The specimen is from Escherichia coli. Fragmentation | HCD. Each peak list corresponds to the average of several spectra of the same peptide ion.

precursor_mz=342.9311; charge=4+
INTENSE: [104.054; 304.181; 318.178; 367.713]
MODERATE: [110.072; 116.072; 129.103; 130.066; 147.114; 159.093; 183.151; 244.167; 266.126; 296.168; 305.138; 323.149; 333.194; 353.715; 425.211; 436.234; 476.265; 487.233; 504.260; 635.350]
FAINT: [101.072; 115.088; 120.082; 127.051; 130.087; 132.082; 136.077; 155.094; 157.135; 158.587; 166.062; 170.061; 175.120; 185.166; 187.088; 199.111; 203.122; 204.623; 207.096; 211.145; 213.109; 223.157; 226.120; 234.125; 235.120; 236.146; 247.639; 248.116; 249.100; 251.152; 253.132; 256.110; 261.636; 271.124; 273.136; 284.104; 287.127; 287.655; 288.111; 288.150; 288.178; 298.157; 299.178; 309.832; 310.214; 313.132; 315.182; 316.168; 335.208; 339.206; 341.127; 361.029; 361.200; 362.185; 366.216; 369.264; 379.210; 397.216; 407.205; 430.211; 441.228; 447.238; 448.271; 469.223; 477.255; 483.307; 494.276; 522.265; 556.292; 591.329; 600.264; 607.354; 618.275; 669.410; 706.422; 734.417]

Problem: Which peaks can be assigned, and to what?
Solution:
m/z 318.178: b5++
m/z 104.054: imm. M
m/z 367.713: b6++
m/z 425.211: b3
m/z 159.093: imm. W
m/z 110.072: imm. H
m/z 129.103: y1-H2O
m/z 487.233: y4-NH3
m/z 635.350: b5
m/z 504.260: y4
m/z 333.194: y2
m/z 183.151: int. PL-CO
m/z 147.114: y1
m/z 130.087: y1-NH3
m/z 261.636: b4++
m/z 734.417: b6
m/z 288.150: b2
m/z 211.145: int. PL
m/z 235.120: int. HP
m/z 407.205: b3-H2O
m/z 430.211: y3-NH3
m/z 447.238: y3
m/z 494.276: a4
m/z 271.124: b2-NH3
m/z 316.168: y2-NH3
m/z 158.587: y2-NH3++
m/z 607.354: a5
m/z 213.109: b3++
m/z 315.182: y2-H2O
m/z 618.275: y5-NH3
m/z 310.214: int. PLV
m/z 706.422: a6
m/z 522.265: b4
m/z 397.216: a3

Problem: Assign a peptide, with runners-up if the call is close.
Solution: MRHPLVMGNWK
Match confidence: secure, 99%